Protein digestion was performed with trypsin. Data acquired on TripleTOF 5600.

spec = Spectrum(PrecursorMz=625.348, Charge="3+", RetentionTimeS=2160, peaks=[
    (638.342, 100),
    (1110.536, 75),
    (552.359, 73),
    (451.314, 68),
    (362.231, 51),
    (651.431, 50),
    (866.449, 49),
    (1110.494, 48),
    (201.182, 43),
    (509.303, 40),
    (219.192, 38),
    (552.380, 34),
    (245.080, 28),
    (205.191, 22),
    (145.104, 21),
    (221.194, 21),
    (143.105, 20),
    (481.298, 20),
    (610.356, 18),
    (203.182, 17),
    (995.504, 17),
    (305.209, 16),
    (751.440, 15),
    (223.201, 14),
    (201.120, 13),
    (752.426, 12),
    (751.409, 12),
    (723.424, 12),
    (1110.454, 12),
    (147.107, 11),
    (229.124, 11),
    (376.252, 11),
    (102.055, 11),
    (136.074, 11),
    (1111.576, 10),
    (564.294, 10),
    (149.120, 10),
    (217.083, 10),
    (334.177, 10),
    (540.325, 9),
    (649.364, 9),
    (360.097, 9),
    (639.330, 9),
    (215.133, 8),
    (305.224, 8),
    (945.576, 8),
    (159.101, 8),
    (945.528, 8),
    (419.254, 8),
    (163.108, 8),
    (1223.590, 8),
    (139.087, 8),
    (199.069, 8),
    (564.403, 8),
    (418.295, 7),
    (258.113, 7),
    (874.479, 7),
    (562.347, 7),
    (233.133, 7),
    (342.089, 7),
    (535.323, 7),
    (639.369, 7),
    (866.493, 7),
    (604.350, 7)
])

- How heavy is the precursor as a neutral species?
  Mass (neutral) 1873.022 Da, computed as (m/z − 1.00728) × 3.

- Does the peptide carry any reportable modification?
  Yes, the peptide is modified: an iTRAQ 8-plex tag on the N-terminus and an iTRAQ 8-plex tag on K11.

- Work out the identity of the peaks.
  451.314 = y1, 552.359 = y2, 651.431 = y3, 362.231 = b1, 509.303 = b2, 638.342 = b3, 751.440 = b4, 866.449 = b5, 995.504 = b6, 1110.536 = b7, 1223.590 = b8, 481.298 = a2, 610.356 = a3, 102.055 = imm(E), 305.209 = tag ion

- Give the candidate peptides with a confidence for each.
  (itraq8)-GFEIDEDIVTK(itraq8)
Confidence: firm
Not ruled out: none close

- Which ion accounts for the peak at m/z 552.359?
  m/z 552.359 is labelled y2, which refers to the last 2 residues (TK), charge 1+.

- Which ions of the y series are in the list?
  y1, y2 and y3.

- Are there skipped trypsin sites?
  Zero missed sites.